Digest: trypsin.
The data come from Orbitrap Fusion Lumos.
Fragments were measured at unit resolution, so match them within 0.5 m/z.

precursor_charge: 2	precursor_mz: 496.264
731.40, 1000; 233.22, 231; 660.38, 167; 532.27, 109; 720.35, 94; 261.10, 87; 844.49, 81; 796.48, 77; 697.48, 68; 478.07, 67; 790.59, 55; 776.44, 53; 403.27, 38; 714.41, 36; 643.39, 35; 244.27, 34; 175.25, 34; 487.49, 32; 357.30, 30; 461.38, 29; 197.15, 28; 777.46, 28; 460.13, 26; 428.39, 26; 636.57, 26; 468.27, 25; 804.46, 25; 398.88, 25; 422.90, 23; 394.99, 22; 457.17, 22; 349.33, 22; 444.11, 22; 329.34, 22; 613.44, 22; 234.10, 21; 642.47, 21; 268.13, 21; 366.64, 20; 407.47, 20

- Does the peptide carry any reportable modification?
  The answer is no.

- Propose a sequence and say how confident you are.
  FIAQEVER (0.99)

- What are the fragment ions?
  y_1 175.25; y_3 403.27; y_4 532.27; y_5 660.38; y_6 731.40; y_7 844.49; y_7 2+ 422.90; b_2 261.10; y_5-NH3 643.39; y_6-NH3 714.41; a_2 233.22

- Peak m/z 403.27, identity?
  The peak at m/z 403.27 is the ion y_3, which here means the last 3 residues (VER), charge 1+.

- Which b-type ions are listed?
  b2.

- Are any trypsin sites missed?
  There are none.